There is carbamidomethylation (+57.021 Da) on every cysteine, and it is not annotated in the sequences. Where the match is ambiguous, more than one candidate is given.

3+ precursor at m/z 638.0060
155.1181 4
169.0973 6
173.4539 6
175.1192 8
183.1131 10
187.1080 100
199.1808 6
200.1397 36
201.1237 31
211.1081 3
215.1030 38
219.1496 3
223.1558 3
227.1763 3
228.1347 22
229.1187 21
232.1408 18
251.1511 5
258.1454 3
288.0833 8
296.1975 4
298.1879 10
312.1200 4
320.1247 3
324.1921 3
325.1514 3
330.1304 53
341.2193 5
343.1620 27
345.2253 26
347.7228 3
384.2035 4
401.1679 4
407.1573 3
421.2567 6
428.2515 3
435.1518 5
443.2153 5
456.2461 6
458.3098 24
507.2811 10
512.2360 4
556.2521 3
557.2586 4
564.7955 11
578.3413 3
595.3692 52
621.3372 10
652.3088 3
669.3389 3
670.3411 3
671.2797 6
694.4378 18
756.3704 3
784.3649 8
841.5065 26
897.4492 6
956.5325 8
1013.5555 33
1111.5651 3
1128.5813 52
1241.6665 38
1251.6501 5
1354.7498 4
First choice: DVDLNILDGDFVHIIGR picked at isotope +1 (90%)
Matched intensity: 90%
Ions assigned:
175.1192,y1
187.1080,a2
199.1808,IL-CO internal
200.1397,LN-CO internal
201.1237,DL-CO internal
215.1030,b2
223.1558,HI-CO internal
227.1763,IL internal
228.1347,LN internal
229.1187,DL internal
232.1408,y2
251.1511,HI internal
288.0833,DGD internal
298.1879,y5++
312.1200,b3-H2O
320.1247,GDF internal
330.1304,b3
341.2193,LNI internal
343.1620,DLN internal
345.2253,y3
347.7228,y6++
384.2035,FVH internal
401.1679,LDGD internal
421.2567,y7++
435.1518,DGDF internal
443.2153,b4
456.2461,DLNI internal
458.3098,y4
507.2811,y9++
557.2586,b5
564.7955,y10++
578.3413,y5-NH3
595.3692,y5
621.3372,y11++
670.3411,b6
694.4378,y6
841.5065,y7
956.5325,y8
1013.5555,y9
1111.5651,y10-NH3
1128.5813,y10
1241.6665,y11
1354.7498,y12

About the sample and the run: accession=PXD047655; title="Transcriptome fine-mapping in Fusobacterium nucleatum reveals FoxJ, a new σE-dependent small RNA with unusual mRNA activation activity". Sample species: Fusobacterium nucleatum subsp. nucleatum ATCC 23726. Experimental condition: strain: ATCC 23726; material: cells; genome: NZ_CP028109.1. The peptides result from digestion with trypsin. For these measurements the instrument was Orbitrap Fusion and fragmentation was done by HCD.